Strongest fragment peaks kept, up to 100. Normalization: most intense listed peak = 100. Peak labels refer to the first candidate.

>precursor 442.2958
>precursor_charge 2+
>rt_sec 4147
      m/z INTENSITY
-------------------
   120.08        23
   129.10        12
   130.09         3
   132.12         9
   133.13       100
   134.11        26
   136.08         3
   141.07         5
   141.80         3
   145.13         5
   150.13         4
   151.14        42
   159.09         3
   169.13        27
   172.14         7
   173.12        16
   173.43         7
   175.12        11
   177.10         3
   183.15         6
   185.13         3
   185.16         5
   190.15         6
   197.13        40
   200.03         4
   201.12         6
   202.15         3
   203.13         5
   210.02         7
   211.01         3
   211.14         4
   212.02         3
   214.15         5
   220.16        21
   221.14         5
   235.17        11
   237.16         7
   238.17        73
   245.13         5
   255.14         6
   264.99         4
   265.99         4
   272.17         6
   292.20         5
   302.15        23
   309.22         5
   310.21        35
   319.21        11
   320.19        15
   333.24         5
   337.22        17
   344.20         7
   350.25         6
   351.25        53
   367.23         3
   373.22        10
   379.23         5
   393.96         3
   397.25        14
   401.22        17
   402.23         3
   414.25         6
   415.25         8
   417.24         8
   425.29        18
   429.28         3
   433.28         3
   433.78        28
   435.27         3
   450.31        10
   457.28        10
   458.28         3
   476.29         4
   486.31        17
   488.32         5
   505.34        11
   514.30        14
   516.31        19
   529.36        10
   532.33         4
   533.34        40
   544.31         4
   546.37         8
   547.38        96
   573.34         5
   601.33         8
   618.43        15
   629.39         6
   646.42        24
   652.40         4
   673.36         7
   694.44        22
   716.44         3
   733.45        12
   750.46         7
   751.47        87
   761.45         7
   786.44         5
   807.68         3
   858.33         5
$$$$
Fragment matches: 120.08 (imm. F); 133.13 (y1-H2O); 134.11 (y1-NH3); 151.14 (y1); 169.13 (int PV-CO); 172.14 (b2-H2O); 173.12 (b2-NH3); 190.15 (b2); 197.13 (int PV); 201.12 (int LS); 220.16 (y2-H2O); 221.14 (y2-NH3); 238.17 (y2); 245.13 (int FP); 302.15 (int GFP); 309.22 (a3); 310.21 (int PVL); 319.21 (b3-H2O); 320.19 (b3-NH3); 333.24 (y3-H2O); 337.22 (b3); 344.20 (int FPV); 351.25 (y3); 367.23 (b7 2+); 397.25 (int PVLS); 401.22 (int GFPV); 417.24 (b4-NH3); 433.78 (precursor-NH3 2+); 457.28 (int FPVL); 505.34 (a5); 516.31 (b5-NH3); 529.36 (y5-H2O); 533.34 (b5); 547.38 (y5); 618.43 (a6); 629.39 (b6-NH3); 646.42 (b6); 694.44 (y6); 733.45 (b7); 751.47 (y7)
Proposed peptide: K(+4)GFPVLSK(+4)
Confidence: near certain
Modified residues: a SILAC label on K1 and a SILAC label on K8; Error: -0.9 ppm; Intensity explained: 74%; Bond coverage: 6 of 7; Residues whose order the peaks leave open: P4-V5

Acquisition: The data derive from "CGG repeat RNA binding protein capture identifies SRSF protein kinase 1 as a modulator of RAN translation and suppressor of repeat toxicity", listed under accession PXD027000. The sample is from Homo sapiens. Triplex SILAC HEK293T, PP7-tagged RNA baits captured with PCP-3xFLAG on M2 FLAG beads; on-bead DTT reduction and trypsin digestion; 50 cm PepMap C18 nano-LC, 180 min gradient; Orbitrap Fusion. Sample details: strain: HEK293T; material: cells; extract: FLAG pull-down of PP7-tagged RNA. Protease for the digest: trypsin. Data were collected with HCD fragmentation on Orbitrap Fusion.